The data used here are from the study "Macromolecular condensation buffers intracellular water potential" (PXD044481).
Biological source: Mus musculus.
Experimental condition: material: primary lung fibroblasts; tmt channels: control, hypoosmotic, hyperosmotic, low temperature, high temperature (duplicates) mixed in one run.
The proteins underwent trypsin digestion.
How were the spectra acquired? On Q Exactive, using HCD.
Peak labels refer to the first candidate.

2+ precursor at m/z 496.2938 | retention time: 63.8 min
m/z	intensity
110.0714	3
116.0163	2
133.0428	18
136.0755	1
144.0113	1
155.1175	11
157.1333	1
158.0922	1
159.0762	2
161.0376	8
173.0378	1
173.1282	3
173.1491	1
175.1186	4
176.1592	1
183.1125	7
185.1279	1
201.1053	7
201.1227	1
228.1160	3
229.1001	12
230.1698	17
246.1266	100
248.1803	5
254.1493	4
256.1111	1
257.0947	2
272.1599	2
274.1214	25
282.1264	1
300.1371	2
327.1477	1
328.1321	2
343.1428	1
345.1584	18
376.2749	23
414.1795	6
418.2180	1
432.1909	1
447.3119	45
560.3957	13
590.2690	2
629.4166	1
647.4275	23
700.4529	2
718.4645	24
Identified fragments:
- 246.1266: a2
- 447.3119: y2
- 274.1214: b2
- 718.4645: y5
- 647.4275: y4
- 376.2749: y1
- 133.0428: a1
- 345.1584: b3
- 230.1698: whole tag
- 560.3957: y3
- 183.1125: internal SI-H2O
- 414.1795: b4-H2O
- 254.1493: internal LAS-H2O
- 173.1282: internal SI-CO
- 700.4529: y5-H2O
- 159.0762: internal AS
- 272.1599: internal LAS
- 327.1477: b3-H2O
- 157.1333: internal LA-CO
- 256.1111: b2-H2O
- 201.1227: internal SI
- 185.1279: internal LA
- 629.4166: y4-H2O
- 432.1909: b4
ID: C[+57.0215]LASIAK[+229.1629], probability 99%
PTMs: carbamidomethylation on C1 and a TMT 6/10/11-plex tag on K7; Molecular formula: C40[13C]4H79N10[15N]O12S; Precursor mass error: -0.4 ppm; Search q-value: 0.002; Organism: Bos taurus; Measured neutral mass: 990.573 Da; Order not fixed by the main ion series: C1-L2